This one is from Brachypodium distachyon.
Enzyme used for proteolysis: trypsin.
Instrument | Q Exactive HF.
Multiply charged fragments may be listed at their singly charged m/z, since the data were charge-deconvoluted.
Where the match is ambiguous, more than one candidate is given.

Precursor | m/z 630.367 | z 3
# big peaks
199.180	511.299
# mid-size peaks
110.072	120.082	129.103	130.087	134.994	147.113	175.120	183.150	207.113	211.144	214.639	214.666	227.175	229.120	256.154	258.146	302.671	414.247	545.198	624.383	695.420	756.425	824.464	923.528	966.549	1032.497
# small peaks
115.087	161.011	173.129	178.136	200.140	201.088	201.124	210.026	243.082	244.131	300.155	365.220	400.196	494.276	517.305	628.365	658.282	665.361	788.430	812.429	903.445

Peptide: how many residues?
Length: 18 residues.

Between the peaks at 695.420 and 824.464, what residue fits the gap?
The gap equals 129.044 and corresponds to glutamate (E), which has a residue mass of 129.043.

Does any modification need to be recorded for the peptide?
No, nothing to report.

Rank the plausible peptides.
KELTGVQPLVEALPPAAR, probability 0.99

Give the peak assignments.
m/z 175.120: y1
m/z 414.247: y4
m/z 511.299: y5
m/z 256.154: y5²⁺
m/z 624.383: y6
m/z 695.420: y7
m/z 824.464: y8
m/z 923.528: y9
m/z 258.146: b2
m/z 628.365: b6
m/z 756.425: b7
m/z 966.549: b9
m/z 494.276: y5-NH3
m/z 183.150: int(PL-CO)
m/z 201.088: int(EA)
m/z 201.124: int(VE-CO)
m/z 211.144: int(PL)
m/z 229.120: int(VE)
m/z 300.155: int(VEA)

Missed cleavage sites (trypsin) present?
Missed cleavages: 1; C-terminal to K1.